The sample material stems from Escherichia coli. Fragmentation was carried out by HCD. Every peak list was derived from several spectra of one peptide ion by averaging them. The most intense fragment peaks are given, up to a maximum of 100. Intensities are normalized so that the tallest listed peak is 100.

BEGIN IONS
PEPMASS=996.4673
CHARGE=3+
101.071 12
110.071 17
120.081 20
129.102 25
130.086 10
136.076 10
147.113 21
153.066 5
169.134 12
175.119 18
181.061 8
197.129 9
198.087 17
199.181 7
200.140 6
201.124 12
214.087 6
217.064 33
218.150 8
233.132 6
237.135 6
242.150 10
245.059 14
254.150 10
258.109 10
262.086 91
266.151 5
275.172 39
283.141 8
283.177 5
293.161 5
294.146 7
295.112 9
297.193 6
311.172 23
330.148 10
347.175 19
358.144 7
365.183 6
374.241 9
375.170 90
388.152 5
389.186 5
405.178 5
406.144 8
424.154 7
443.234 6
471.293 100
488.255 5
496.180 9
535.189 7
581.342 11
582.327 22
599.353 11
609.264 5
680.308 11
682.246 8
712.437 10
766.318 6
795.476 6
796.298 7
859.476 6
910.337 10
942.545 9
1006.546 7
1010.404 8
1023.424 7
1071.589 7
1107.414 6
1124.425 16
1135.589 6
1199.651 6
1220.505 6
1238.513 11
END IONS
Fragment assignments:
- 147.113: y_1+
- 218.150: y_2+
- 275.172: y_3+
- 374.241: y_4+
- 471.293: y_5+
- 599.353: y_6+
- 712.437: y_7+
- 859.476: y_8+
- 1006.546: y_9+
- 1135.589: y_10+
- 262.086: b_2+
- 375.170: b_3+
- 488.255: b_4+
- 129.102: y_1-H2O+
- 130.086: y_1-NH3+
- 200.140: y_2-H2O+
- 201.124: y_2-NH3+
- 582.327: y_6-NH3+
- 795.476: y_8-CH4SO+
- 942.545: y_9-CH4SO+
- 1071.589: y_10-CH4SO+
- 1199.651: y_11-CH4SO+
- 198.087: b_2-CH4SO+
- 245.059: b_2-NH3+
- 311.172: b_3-CH4SO+
- 358.144: b_3-NH3+
- 347.175: a_3+
- 169.134: int PV-CO
- 197.129: int PV
- 242.150: int IQ
- 254.150: int PVG
- 258.109: int QE
- 295.112: int FM[Oxidation]
- 389.186: int M[Oxidation]IQ
- 405.178: int QEF
- 406.144: int EFM[Oxidation]-H2O
- 424.154: int EFM[Oxidation]
- 101.071: imm(Q)
- 110.071: imm(H)
- 120.081: imm(F)
Top hit: M[Oxidation]NIIN[Deamidated]GGEHADNNVDIQEFM[Oxidation]IQPVGAK
Posterior probability: 60%
Runners-up: M[Oxidation]NIINGGEHADNN[Deamidated]VDIQEFM[Oxidation]IQPVGAK 20%; M[Oxidation]NIINGGEHADN[Deamidated]NVDIQEFM[Oxidation]IQPVGAK 15%
These differ only in where the modification sits.
Protein: Enolase (eno, P0A6P9)
Residues: 151-177
Species: Escherichia coli